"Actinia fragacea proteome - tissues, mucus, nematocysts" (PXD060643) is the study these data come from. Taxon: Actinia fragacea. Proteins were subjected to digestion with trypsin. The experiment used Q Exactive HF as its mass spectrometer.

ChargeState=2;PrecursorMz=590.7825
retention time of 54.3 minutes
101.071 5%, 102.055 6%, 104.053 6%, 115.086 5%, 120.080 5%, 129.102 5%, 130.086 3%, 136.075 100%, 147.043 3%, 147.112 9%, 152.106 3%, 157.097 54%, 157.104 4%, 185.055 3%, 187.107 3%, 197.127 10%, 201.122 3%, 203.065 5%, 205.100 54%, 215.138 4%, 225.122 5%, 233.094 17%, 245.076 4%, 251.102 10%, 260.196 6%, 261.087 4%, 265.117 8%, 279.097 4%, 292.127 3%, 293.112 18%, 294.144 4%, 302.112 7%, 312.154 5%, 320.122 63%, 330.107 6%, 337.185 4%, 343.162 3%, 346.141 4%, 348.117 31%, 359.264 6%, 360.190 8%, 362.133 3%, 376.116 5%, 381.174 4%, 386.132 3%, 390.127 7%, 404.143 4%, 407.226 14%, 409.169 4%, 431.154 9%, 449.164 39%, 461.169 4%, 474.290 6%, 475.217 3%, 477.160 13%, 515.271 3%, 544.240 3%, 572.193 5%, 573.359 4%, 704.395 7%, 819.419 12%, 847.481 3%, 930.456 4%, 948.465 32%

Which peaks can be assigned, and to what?
y1 +K 147.112, y2 +L 260.196, y3 +V 359.264, y4 +D 474.290, y5 +V 573.359, y6 +M 704.395, y7 +D 819.419, y8 +E 948.465, b2 +TM 233.094, b3 +E 362.133, b4 +D 477.160, y1-H2O 129.102, y1-NH3 130.086, y8-H2O 930.456, a2 205.100, a4 449.164, internal DMV 346.141, internal MED 376.116, internal DMVD 461.169, imm. E 102.055, imm. M 104.053

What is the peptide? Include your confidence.
TMEDMVDVLK, probability 0.99